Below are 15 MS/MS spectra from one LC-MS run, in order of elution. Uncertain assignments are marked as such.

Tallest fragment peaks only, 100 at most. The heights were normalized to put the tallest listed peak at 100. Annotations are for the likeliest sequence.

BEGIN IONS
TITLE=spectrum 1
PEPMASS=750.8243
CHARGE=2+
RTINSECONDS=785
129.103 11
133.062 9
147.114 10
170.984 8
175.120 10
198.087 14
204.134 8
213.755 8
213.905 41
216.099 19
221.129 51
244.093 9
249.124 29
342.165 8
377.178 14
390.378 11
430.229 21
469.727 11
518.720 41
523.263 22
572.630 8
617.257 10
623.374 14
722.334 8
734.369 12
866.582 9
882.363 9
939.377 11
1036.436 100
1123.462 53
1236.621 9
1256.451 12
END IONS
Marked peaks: 175.120 -> y1, 722.334 -> y6, 882.363 -> y7, 939.377 -> y8, 1036.436 -> y9, 518.720 -> y9++, 1123.462 -> y10, 249.124 -> b2, 377.178 -> b3, 617.257 -> y11-H2O++, 221.129 -> a2, 198.087 -> internal-QS-H2O, 216.099 -> internal-QS
Ranking: {"TFQSPGC[Carbamidomethyl]QTTC[Carbamidomethyl]GR as its M+1 isotope": "almost certain, 99%"}

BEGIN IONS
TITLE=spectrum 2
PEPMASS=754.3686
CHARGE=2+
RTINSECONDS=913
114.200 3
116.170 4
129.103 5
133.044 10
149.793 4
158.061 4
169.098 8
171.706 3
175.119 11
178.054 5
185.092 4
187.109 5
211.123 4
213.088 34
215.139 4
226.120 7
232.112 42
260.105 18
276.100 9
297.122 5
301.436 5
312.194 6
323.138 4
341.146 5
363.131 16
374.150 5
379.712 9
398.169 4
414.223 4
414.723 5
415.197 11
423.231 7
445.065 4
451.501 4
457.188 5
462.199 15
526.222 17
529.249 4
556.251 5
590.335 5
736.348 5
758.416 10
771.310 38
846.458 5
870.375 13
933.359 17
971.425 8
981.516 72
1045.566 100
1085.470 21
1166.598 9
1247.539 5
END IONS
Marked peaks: 175.119 -> y1, 414.223 -> y8++, 981.516 -> y10, 1166.598 -> y12, 213.088 -> b2, 341.146 -> b3, 398.169 -> b4, 526.222 -> b5, 323.138 -> b3-H2O, 185.092 -> a2, 414.723 -> y8++ M+1
Ranking: {"DPQGQPGGPGEQAIR as its M+1 isotope": "more likely than not, 70%", "other": "less likely, 30%"}

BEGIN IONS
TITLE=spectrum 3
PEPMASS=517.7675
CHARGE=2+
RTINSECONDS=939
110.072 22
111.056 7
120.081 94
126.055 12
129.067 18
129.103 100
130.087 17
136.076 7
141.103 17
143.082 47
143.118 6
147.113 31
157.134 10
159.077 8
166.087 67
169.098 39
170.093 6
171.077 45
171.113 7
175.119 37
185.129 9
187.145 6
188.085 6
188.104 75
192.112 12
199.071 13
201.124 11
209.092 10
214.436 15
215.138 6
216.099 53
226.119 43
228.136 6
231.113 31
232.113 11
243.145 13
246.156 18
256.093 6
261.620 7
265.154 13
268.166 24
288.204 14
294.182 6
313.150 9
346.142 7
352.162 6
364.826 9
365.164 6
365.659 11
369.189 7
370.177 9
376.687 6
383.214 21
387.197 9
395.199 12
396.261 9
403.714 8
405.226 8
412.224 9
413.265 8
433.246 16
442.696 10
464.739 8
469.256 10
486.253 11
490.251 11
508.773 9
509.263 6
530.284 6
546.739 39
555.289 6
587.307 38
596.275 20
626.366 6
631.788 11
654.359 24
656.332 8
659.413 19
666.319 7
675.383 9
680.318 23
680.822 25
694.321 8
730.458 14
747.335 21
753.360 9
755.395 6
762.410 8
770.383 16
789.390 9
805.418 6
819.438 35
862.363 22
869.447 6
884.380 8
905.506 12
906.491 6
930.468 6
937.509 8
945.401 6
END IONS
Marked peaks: 166.087 -> y1, 265.154 -> y2, 433.246 -> y4, 675.383 -> y6, 762.410 -> y7, 819.438 -> y8, 216.099 -> b2, 770.383 -> b8, 869.447 -> b9, 199.071 -> b2-NH3, 256.093 -> b3-NH3, 753.360 -> b8-NH3, 376.687 -> b8-H2O++, 188.104 -> a2, 268.166 -> internal-PAV, 387.197 -> internal-GSNK, 396.261 -> internal-KPAV, 120.081 -> imm. F
Ranking: {"NTGSNKPAVF": "almost certain, 99%"}

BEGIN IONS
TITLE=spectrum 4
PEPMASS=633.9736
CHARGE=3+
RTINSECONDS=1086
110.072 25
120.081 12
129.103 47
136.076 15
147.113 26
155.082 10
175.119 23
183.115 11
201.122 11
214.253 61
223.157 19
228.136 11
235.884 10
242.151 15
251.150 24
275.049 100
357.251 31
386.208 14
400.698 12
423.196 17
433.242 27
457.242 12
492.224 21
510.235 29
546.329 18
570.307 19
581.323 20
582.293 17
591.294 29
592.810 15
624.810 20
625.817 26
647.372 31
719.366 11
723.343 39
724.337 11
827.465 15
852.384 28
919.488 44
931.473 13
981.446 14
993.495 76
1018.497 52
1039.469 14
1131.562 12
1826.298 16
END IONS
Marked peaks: 147.113 -> y1, 433.242 -> y4, 546.329 -> y5, 647.372 -> y6, 919.488 -> y9, 423.196 -> b3, 510.235 -> b4, 723.343 -> b6, 852.384 -> b7, 981.446 -> b8, 129.103 -> y1-H2O, 492.224 -> b4-H2O, 591.294 -> b5-H2O, 110.072 -> imm. H
Ranking: {"H[Carbamidomethyl]DLSVNEEGSQTISAQK": "less likely, 35%", "[Carbamidomethyl]-HDLSVNEEGSQTISAQK": "less likely, 20%", "HD[Carbamidomethyl]LSVNEEGSQTISAQK": "less likely, 15%", "other": "less likely, 30%"}
Localization is not certain.

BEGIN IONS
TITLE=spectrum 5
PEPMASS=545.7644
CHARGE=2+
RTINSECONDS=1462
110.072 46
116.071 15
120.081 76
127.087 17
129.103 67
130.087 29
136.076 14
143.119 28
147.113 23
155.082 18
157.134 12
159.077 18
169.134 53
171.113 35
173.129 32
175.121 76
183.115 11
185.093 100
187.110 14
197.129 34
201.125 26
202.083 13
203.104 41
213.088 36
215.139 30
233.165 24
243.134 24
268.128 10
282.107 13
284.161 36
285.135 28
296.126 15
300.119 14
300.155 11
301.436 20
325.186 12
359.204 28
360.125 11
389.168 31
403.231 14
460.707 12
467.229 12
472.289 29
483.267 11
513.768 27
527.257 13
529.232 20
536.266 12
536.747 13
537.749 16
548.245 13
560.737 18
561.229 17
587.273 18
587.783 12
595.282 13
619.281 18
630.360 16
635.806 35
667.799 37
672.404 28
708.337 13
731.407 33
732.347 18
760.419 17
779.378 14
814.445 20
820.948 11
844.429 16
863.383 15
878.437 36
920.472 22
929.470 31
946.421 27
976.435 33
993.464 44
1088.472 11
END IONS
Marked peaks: 175.121 -> y1, 403.231 -> y3, 630.360 -> y5, 731.407 -> y6, 878.437 -> y7, 993.464 -> y8, 213.088 -> b2, 360.125 -> b3, 814.445 -> y7-CH4SO, 929.470 -> y8-CH4SO, 976.435 -> y8-NH3, 296.126 -> b3-CH4SO, 185.093 -> a2, 513.768 -> precursor-CH4SO++
Ranking: {"PDM[Oxidation]TNLLDR": "almost certain, 99%"}

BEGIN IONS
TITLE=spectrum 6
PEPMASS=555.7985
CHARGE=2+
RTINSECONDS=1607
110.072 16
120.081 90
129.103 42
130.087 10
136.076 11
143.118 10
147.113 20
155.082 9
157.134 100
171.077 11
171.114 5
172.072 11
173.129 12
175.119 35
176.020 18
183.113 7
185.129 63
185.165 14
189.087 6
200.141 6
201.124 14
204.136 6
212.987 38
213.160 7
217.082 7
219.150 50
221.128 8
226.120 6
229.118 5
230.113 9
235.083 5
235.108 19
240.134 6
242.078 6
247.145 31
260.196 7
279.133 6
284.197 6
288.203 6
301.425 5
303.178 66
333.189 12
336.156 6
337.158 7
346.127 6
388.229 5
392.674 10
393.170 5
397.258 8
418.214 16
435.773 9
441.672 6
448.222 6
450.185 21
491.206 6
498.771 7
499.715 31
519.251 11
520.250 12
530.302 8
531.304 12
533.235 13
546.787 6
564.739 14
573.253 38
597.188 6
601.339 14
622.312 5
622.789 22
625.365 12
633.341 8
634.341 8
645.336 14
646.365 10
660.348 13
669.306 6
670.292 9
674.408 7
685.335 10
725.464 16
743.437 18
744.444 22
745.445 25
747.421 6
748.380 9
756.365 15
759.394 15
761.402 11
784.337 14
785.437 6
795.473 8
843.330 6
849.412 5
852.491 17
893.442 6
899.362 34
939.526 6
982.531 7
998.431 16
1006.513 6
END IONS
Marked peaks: 147.113 -> y1, 260.196 -> y2, 397.258 -> y3, 625.365 -> y5, 795.473 -> y7, 852.491 -> y8, 939.526 -> y9, 498.771 -> y10++, 172.072 -> b2, 129.103 -> y1-H2O, 130.087 -> y1-NH3, 242.078 -> b3-NH3, 546.787 -> precursor-H2O++, 110.072 -> imm. H
Ranking: {"NGSGGILDHIK": "highly likely, 90%"}

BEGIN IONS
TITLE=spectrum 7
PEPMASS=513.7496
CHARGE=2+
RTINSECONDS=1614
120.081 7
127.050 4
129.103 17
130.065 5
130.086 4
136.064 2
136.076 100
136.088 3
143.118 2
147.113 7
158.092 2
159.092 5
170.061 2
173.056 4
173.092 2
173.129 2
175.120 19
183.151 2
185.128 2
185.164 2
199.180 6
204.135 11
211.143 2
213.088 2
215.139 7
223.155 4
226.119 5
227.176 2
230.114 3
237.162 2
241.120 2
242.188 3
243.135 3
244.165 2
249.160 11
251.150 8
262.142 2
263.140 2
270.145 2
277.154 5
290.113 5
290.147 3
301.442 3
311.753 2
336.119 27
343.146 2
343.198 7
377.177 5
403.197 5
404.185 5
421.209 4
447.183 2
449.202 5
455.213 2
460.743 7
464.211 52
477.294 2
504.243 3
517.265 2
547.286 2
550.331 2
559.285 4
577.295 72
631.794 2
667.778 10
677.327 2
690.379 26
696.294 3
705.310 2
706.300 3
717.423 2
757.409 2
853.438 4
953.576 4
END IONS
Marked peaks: 175.120 -> y1, 290.147 -> y2, 377.177 -> y3, 464.211 -> y4, 577.295 -> y5, 690.379 -> y6, 853.438 -> y7, 173.056 -> b2, 336.119 -> b3, 449.202 -> b4, 158.092 -> y1-NH3, 447.183 -> y4-NH3, 559.285 -> y5-H2O, 421.209 -> a4, 504.243 -> precursor-H2O++, 199.180 -> internal-LL-CO, 227.176 -> internal-LL, 249.160 -> internal-YL-CO, 277.154 -> internal-YL, 136.076 -> imm. Y
Ranking: {"GDYLLSSDR as its M+1 isotope": "almost certain, 99%"}

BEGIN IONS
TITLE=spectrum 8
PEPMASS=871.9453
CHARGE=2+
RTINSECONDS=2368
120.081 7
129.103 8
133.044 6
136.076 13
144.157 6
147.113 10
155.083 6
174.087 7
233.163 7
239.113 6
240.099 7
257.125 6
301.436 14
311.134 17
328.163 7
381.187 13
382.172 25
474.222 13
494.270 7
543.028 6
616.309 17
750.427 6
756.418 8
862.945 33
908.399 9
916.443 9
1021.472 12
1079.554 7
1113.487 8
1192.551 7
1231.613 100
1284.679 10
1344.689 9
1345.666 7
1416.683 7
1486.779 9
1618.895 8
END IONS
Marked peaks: 908.399 -> y7, 1021.472 -> y8, 1231.613 -> y10, 616.309 -> y10++, 1344.689 -> y11, 1486.779 -> y13, 257.125 -> b2, 328.163 -> b3, 239.113 -> b2-H2O, 240.099 -> b2-NH3, 311.134 -> b3-NH3, 381.187 -> b4-H2O, 382.172 -> b4-NH3, 494.270 -> b5-H2O, 862.945 -> precursor-H2O++, 133.044 -> imm. C(cam)
Ranking: {"QQAALPLLTNDDC[Carbamidomethyl]KR": "highly likely, 90%"}

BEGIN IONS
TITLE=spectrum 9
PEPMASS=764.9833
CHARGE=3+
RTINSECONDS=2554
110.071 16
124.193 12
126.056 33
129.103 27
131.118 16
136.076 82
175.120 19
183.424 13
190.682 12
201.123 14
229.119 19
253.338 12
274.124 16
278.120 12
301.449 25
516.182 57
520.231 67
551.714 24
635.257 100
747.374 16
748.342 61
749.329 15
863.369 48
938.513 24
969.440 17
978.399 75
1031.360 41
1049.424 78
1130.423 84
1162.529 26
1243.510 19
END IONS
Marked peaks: 175.120 -> y1, 520.231 -> y4, 635.257 -> y5, 748.342 -> y6, 863.369 -> y7, 978.399 -> y8, 1049.424 -> y9, 1162.529 -> y10, 274.124 -> b2, 1031.360 -> b8, 516.182 -> b8++, 1130.423 -> b9, 1243.510 -> b10, 201.123 -> internal-EV-CO, 229.119 -> internal-EV, 110.071 -> imm. H
Ranking: {"LC[Carbamidomethyl]EC[Carbamidomethyl]SHDEVLADDLDANC[Carbamidomethyl]R as its M+1 isotope": "almost certain, 99%"}

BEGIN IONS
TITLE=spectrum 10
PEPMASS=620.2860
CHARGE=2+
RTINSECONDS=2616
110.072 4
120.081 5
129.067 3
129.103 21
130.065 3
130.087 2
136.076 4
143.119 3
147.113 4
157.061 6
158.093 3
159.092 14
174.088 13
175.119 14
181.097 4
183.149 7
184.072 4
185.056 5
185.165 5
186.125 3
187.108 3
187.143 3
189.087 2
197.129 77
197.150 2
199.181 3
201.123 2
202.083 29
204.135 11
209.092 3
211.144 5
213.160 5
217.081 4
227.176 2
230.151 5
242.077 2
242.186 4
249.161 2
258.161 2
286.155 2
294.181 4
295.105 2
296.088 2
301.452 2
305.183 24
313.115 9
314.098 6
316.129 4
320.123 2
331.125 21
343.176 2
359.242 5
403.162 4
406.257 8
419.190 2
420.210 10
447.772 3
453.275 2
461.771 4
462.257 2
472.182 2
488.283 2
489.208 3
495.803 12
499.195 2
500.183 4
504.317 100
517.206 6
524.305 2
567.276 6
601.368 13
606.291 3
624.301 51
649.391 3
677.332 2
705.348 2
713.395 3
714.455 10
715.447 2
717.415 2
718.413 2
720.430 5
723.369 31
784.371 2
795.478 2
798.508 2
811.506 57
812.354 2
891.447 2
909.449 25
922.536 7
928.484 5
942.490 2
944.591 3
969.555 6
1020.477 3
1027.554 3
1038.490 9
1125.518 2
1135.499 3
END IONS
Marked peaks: 204.135 -> y1, 305.183 -> y2, 420.210 -> y3, 567.276 -> y4, 624.301 -> y5, 723.369 -> y6, 909.449 -> y7, 1038.490 -> y8, 1125.518 -> y9, 202.083 -> b2, 331.125 -> b3, 517.206 -> b4, 186.125 -> y1-H2O, 187.108 -> y1-NH3, 606.291 -> y5-H2O, 1020.477 -> y8-H2O, 184.072 -> b2-H2O, 185.056 -> b2-NH3, 313.115 -> b3-H2O, 314.098 -> b3-NH3, 499.195 -> b4-H2O, 500.183 -> b4-NH3, 174.088 -> a2, 489.208 -> a4, 320.123 -> internal-GFD, 343.176 -> internal-WVG, 403.162 -> internal-SEW, 120.081 -> imm. F, 159.092 -> imm. W
Ranking: {"NSEWVGFDTK[Carbamidomethyl]": "about even, 40%", "NSEWVGFD[Carbamidomethyl]TK": "less likely, 30%", "other": "less likely, 30%"}
Localization is not certain.

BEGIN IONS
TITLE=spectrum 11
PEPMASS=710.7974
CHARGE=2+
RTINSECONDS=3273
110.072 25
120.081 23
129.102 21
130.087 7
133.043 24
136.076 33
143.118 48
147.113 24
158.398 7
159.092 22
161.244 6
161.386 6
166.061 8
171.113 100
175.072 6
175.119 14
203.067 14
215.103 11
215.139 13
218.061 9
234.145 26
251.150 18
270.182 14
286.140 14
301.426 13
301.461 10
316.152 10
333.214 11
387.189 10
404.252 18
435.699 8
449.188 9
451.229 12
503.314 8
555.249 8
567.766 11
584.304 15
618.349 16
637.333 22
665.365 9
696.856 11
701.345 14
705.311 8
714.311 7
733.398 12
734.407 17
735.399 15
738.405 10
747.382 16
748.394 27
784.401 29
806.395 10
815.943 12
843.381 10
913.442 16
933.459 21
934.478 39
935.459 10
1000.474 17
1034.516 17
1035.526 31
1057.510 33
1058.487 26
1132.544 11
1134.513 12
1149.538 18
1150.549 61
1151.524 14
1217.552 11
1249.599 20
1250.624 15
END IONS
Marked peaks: 175.119 -> y1, 451.229 -> y3, 637.333 -> y5, 784.401 -> y6, 913.442 -> y7, 1000.474 -> y8, 1057.510 -> y9, 203.067 -> b2, 175.072 -> a2, 120.081 -> imm. F, 133.043 -> imm. C(cam)
Ranking: {"SDC[Carbamidomethyl]GSEFSVFER as its M+1 isotope": "highly likely, 90%"}

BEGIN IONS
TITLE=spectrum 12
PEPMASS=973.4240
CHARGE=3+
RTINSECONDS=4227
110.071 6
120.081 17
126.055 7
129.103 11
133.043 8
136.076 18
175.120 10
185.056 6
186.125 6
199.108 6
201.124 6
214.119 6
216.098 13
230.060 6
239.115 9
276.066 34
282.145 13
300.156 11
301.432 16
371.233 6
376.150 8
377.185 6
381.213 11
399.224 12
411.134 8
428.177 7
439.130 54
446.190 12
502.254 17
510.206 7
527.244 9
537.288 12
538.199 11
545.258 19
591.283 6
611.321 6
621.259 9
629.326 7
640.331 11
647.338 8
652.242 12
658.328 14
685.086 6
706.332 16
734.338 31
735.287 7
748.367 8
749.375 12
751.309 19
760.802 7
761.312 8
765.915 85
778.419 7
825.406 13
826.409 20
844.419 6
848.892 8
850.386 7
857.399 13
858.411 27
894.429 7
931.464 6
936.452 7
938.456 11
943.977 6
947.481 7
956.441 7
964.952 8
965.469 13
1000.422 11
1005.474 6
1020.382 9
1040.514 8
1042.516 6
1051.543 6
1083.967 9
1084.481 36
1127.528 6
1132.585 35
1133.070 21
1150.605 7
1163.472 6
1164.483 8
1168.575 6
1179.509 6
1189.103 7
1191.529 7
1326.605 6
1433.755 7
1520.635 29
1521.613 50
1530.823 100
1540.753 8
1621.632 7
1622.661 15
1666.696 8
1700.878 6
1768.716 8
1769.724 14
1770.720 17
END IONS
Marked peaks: 502.254 -> y4, 1000.422 -> y9, 1163.472 -> y10, 1520.635 -> y13, 760.802 -> y13++, 1768.716 -> y15, 1083.967 -> y19++, 276.066 -> b2, 439.130 -> b3, 538.199 -> b4, 652.242 -> b5, 751.309 -> b6, 129.103 -> y1-H2O, 133.043 -> a1, 411.134 -> a3, 510.206 -> a4, 282.145 -> internal-PTT-H2O, 300.156 -> internal-PTT, 377.185 -> internal-YVN, 399.224 -> internal-VPTT, 647.338 -> internal-PTTVFT, 110.071 -> imm. H, 120.081 -> imm. F, 136.076 -> imm. Y, 1164.483 -> y10 M+1, 1769.724 -> y15 M+1, 1770.720 -> y15 M+2
Ranking: {"C[Carbamidomethyl]DYVNVPTTVFTPMEYGSC[Carbamidomethyl]GHPEEK as its M+1 isotope": "highly likely, 90%"}

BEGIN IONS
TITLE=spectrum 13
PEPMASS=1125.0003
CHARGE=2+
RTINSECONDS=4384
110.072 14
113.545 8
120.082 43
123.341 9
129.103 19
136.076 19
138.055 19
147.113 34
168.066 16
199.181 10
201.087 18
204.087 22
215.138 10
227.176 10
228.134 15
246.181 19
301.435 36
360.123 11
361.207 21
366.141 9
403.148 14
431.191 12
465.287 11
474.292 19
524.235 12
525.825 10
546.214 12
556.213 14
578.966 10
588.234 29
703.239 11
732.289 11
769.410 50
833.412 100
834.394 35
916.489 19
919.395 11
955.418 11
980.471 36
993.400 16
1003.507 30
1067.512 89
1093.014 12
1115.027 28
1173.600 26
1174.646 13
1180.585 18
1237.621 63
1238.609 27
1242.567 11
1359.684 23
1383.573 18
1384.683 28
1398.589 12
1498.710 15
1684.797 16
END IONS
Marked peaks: 147.113 -> y1, 246.181 -> y2, 361.207 -> y3, 474.292 -> y4, 833.412 -> y7, 980.471 -> y8, 1067.512 -> y9, 1180.585 -> y10, 1237.621 -> y11, 1384.683 -> y12, 1498.710 -> y13, 1684.797 -> y15, 201.087 -> b2, 129.103 -> y1-H2O, 769.410 -> y7-CH4SO, 1003.507 -> y9-CH4SO, 834.394 -> y15-NH3++, 431.191 -> b4-H2O, 546.214 -> b5-H2O, 732.289 -> b7-H2O, 993.400 -> b9-H2O, 1398.589 -> b13-NH3, 360.123 -> internal-PM[Oxidation]D, 403.148 -> internal-TDAD, 588.234 -> internal-PM[Oxidation]DLD, 120.082 -> imm. F
Ranking: {"EAFTDADNFGISFPM[Oxidation]DLDVK as its M+1 isotope": "about even, 50%", "EAFTDADN[Deamidated]FGISFPM[Oxidation]DLDVK": "less likely, 35%", "other": "less likely, 15%"}
The extra dalton could be deamidation or an isotope peak.

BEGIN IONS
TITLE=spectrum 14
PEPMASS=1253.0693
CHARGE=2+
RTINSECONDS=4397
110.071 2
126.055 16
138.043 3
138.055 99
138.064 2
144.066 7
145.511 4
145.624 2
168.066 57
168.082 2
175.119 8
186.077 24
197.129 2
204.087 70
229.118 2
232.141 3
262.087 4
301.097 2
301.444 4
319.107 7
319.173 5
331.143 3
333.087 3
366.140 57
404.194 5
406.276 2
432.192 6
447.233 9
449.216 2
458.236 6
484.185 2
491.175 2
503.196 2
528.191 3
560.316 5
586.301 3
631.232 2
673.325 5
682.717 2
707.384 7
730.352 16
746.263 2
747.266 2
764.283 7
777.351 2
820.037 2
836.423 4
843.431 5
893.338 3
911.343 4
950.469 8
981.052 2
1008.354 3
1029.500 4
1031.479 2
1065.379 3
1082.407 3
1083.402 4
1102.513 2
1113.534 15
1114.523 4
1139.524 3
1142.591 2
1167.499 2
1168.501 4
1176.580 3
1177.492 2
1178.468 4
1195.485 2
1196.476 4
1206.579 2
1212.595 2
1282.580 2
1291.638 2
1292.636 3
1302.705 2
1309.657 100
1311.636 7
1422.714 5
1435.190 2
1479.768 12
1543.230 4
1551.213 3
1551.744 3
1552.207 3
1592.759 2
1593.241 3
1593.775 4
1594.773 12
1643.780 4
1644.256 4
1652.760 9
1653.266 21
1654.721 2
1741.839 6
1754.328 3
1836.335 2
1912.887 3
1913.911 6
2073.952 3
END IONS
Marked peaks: 175.119 -> y1, 232.141 -> y2, 319.173 -> y3, 447.233 -> y4, 560.316 -> y5, 707.384 -> y6, 836.423 -> y7, 950.469 -> y8, 1113.534 -> y9, 1212.595 -> y10, 1309.657 -> y11, 1422.714 -> y12, 1479.768 -> y13, 1594.773 -> y14, 1741.839 -> y15, 1913.911 -> y17, 2073.952 -> y18, 262.087 -> b2, 319.107 -> b3, 432.192 -> b4, 764.283 -> b7, 911.343 -> b8, 1083.402 -> b10, 1196.476 -> b11, 1291.638 -> y11-H2O, 1292.636 -> y11-NH3, 301.097 -> b3-H2O, 631.232 -> b6-H2O, 746.263 -> b7-H2O, 893.338 -> b8-H2O, 1008.354 -> b9-H2O, 1065.379 -> b10-H2O, 1178.468 -> b11-H2O, 404.194 -> a4, 331.143 -> internal-C[Carbamidomethyl]GL, 333.087 -> internal-C[Carbamidomethyl]GD, 491.175 -> internal-C[Carbamidomethyl]GLC[Carbamidomethyl]
Ranking: {"TC[Carbamidomethyl]GLC[Carbamidomethyl]GDFN[Deamidated]GIPVYNEFIQSGR": "highly likely, 90%"}

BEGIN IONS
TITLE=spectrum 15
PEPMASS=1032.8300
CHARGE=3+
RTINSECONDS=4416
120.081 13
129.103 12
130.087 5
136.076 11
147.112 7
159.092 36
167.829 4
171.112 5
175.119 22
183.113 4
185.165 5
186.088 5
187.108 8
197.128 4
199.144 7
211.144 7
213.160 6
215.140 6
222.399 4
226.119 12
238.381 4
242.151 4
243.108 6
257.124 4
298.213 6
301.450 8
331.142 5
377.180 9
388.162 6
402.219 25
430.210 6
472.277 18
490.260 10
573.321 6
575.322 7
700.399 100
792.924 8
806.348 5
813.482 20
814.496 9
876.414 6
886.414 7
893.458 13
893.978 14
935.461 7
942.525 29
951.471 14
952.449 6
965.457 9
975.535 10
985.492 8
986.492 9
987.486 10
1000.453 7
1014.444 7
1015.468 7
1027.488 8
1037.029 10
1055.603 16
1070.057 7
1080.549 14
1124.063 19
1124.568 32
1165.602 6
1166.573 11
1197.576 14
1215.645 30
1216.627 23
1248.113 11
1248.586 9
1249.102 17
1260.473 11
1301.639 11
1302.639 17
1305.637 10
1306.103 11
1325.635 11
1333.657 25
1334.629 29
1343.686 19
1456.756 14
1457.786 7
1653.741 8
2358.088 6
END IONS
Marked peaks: 175.119 -> y1, 377.180 -> y3, 490.260 -> y4, 700.399 -> y6, 813.482 -> y7, 942.525 -> y8, 1055.603 -> y9, 1215.645 -> y10, 1343.686 -> y11, 1456.756 -> y12, 1037.029 -> y18++, 1080.549 -> y19++, 1124.063 -> y20++, 1197.576 -> y21++, 1248.113 -> y22++, 1333.657 -> y24++, 187.108 -> b2, 430.210 -> b4, 1301.639 -> y24-CH4SO++, 226.119 -> b3-H2O, 211.144 -> internal-IP, 242.151 -> internal-LQ, 331.142 -> internal-SGW, 388.162 -> internal-SGWG, 159.092 -> imm. W, 1124.568 -> y20++ M+1
Ranking: {"VSGWGNTM[Oxidation]SSTADSNKLQC[Carbamidomethyl]LEIPILSDR as its M+1 isotope": "highly likely, 95%"}

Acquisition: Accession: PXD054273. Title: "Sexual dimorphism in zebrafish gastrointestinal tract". This sample is of Danio rerio origin. Label-free proteomics of the zebrafish gastrointestinal tract to identify proteins underlying sexual dimorphism in digestion, absorption and drug metabolism. The proteins were cleaved with trypsin. The measurements used Q Exactive HF as the mass spectrometer and HCD for fragmentation.